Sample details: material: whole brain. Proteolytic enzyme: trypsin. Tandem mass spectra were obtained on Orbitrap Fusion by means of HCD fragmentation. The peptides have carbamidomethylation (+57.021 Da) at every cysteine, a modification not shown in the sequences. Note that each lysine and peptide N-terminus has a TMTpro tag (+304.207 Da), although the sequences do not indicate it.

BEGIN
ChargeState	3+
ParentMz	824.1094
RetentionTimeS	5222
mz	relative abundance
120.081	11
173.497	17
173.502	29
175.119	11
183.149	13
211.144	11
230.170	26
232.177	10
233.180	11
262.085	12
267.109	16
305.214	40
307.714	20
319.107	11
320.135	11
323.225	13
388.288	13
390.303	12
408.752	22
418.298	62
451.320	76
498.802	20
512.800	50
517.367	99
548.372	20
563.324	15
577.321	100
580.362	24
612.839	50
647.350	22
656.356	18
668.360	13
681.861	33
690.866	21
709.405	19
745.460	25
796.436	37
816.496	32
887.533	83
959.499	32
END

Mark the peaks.
int. HE = 267.11, whole tag = 305.21, a1 = 390.30, b1 = 418.30, y1 = 451.32, b7++ = 512.80, b2 = 517.37, b8++ = 577.32, y2 = 580.36, b9++ = 612.84, b10-H2O++ = 647.35, b10++ = 656.36, b11-H2O++ = 690.87, y3 = 709.41, b4 = 745.46, y4 = 796.44, b5 = 816.50, b6 = 887.53, y5 = 959.50

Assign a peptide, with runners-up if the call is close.
LVPMAAHEASSLYSEEK
Confidence: 99%

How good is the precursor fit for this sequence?
Error -0.3 ppm vs. calculated m/z 824.1096.

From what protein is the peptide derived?
Tyrosine-protein phosphatase non-receptor type 23 (Ptpn23, O88902), residues 185 to 201.